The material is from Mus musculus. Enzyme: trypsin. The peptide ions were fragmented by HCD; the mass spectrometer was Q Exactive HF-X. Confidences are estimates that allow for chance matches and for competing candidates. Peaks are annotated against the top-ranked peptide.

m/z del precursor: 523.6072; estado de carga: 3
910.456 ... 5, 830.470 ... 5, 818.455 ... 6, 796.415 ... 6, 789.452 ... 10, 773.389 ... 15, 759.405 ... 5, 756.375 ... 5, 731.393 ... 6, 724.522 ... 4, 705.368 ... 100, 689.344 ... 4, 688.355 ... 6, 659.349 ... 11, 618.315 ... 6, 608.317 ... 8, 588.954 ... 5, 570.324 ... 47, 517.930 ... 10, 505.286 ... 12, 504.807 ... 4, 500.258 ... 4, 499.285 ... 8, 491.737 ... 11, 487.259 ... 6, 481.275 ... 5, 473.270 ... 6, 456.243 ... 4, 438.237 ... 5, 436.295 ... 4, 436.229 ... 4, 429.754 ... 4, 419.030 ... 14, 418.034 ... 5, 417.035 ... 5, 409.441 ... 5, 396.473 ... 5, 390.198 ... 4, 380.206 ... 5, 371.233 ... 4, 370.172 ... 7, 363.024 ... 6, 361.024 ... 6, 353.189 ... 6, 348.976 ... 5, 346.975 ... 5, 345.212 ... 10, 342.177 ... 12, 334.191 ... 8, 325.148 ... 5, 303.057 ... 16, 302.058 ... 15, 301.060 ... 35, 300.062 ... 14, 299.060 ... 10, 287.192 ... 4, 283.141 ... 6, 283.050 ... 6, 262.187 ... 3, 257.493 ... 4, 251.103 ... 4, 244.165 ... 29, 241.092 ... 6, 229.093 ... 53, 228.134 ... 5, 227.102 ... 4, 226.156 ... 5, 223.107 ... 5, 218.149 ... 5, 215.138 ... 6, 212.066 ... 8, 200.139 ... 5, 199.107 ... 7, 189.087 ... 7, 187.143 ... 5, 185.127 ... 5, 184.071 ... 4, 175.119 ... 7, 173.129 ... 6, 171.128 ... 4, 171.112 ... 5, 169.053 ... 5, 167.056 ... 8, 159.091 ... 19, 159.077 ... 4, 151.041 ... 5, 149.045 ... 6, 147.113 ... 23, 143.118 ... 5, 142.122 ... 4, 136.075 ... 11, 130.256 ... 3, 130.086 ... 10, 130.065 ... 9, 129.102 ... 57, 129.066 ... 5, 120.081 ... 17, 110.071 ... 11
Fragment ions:
b2 129.066
y1-H2O 129.102
y1-NH3 130.086
y1 147.113
W immonium 159.091
y2-H2O 226.156
y4-H2O^2+ 228.134
y2 244.165
b7^2+ 334.191
y3 345.212
b8-NH3^2+ 390.198
y4-NH3 456.243
y4 473.270
b5-H2O 481.275
y8-NH3^2+ 491.737
b5 499.285
precursor-NH3^3+ 517.930
b6 570.324
y5 659.349
y6-NH3 756.375
y6 773.389
b8 796.415
b9 910.456
Candidate sequences: {"AGLKEAPENWQTPK": "near certain"}
Modified residues: none; Elemental formula: C70H109N19O22; Theoretical neutral mass: 1567.7995 Da; Precursor mass error: +0.2 ppm; Matched intensity: 32%; Bond coverage: 10 of 13; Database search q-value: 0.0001; Protein: Small ribosomal subunit protein mS38 (Aurkaip1, Q9DCJ7); Location: 181-194; Taxon: Mus musculus; Precursor neutral mass: 1567.800 Da